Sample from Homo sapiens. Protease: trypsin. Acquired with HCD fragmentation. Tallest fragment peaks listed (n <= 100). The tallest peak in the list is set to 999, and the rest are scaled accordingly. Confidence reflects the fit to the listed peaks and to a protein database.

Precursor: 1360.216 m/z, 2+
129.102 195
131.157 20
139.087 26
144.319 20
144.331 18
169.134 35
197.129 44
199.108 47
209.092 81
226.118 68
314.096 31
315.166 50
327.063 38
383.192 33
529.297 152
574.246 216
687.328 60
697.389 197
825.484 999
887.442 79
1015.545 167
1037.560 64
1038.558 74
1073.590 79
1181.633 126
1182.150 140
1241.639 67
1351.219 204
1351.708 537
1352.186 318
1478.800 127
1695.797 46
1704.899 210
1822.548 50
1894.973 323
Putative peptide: NKDTDISIKPEGVREPDKPAPVEGK (90%)
PTMs: none | Chemical formula: C117H195N33O41 | Theoretical neutral mass: 2718.4188 Da | Share of listed intensity explained: 83% | Bond coverage: 10 of 24 | Protein match: Reticulon-1 (RTN1, Q16799) | Protein positions: 224-248 | Residues the ladder does not order: N1-D3, T4-D5, S7-I8, P10-E11, G12-E15, P16-D17, P19-A20, P21-K25
Ions assigned:
y1-H2O 129.10
internal-PV-CO 169.13
internal-PV 197.13
b2-NH3 226.12
y3-H2O 315.17
internal-PEGV 383.19
y5 529.30
b5 574.25
b6 687.33
y7 697.39
y8 825.48
b8 887.44
b9 1015.55
y10 1037.56
y10 isotope 1038.56
y20++ 1073.59
y22++ 1181.63
b11 1241.64
precursor-H2O++ 1351.22
precursor-NH3++ 1351.71
y14 1478.80
y16 1704.90
b17 1894.97